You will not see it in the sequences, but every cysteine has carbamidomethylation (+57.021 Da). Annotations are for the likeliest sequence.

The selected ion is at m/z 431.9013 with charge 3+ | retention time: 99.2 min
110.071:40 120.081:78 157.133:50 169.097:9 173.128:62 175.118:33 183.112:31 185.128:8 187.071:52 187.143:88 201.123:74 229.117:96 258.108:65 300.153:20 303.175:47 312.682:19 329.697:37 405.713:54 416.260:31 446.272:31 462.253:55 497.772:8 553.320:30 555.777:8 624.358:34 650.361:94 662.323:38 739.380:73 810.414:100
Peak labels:
- y1 +R, 175.118
- y3 +GA, 303.175
- y4 +L, 416.260
- y5 +H, 553.320
- y6 +A, 624.358
- y6²⁺, 312.682
- y7 +D, 739.380
- y8 +A, 810.414
- y8²⁺, 405.713
- y9²⁺ +L, 462.253
- y10²⁺ +A, 497.772
- b2 +LD, 229.117
- b3 +A, 300.153
- a2, 201.123
- int(AL-CO), 157.133
- int(AL), 185.128
- int(DA), 187.071
- int(DAA), 258.108
- immonium H, 110.071
Interpretation: LDAALADAHLGAR (0.99)
PTMs: none | Elemental formula: C55H92N18O18 | Matched intensity: 65% | Bonds covered: 10 of 12 | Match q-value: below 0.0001 | Protein's organism: Pseudomonas putida | Precursor neutral mass: 1292.682 Da | Residues the ladder does not order: L1-D2, G11-A12

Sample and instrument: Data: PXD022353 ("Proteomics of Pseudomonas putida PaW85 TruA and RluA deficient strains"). The sample material stems from Pseudomonas putida KT2440. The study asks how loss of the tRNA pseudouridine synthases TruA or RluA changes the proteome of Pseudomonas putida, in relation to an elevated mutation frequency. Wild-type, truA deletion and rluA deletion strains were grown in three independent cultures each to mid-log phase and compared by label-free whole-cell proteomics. Sample conditions: strain: PaW85 (KT2440 isogenic); material: whole cells; genotype: rluA deletion; medium: M9 glucose + casamino acids; time: mid-log phase. The proteins were cleaved with trypsin. Run on LTQ Orbitrap XL.